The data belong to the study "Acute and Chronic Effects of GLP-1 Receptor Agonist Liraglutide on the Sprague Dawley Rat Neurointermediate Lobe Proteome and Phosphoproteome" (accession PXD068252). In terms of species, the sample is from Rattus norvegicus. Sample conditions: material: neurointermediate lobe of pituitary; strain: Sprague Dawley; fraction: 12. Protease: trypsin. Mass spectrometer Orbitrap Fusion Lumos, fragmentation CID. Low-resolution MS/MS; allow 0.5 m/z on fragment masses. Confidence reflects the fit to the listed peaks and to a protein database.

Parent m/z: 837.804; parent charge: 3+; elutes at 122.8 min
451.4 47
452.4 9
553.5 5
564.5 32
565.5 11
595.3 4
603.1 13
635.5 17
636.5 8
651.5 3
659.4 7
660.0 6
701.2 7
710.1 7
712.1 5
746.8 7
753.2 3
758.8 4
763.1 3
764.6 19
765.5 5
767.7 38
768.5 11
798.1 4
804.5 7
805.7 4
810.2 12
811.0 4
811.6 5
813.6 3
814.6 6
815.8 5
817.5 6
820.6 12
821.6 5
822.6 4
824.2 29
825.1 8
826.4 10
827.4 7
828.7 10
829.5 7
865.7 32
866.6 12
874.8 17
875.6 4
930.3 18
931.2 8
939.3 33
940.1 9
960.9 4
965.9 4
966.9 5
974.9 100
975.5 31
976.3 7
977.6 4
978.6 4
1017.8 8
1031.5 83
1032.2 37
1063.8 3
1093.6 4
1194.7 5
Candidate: [TMTpro]-TAHSFEQVLTDITEAIK[TMTpro]
Chance of being right: 99%
Formula: C100[13C]14H185N23[15N]4O35
Cleavages seen: 10 of 16
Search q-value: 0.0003
Order not fixed by the main ion series: T1-E6, Q7-V8
Peaks accounted for: 451.4 [y1], 452.4 [y1 M+1], 564.5 [y2], 565.5 [y2 M+1], 603.1 [b8 2+], 635.5 [y3], 636.5 [y3 M+1], 710.1 [b10 2+], 764.6 [y4], 765.5 [y4 M+1], 767.7 [b11 2+], 820.6 [a5], 824.2 [b12 2+], 865.7 [y5], 866.6 [y5 M+1], 874.8 [b13 2+], 930.3 [b14-H2O 2+], 939.3 [b14 2+], 974.9 [b15 2+], 977.6 [b6], 978.6 [y6], 1031.5 [b16 2+], 1093.6 [y7], 1194.7 [y8]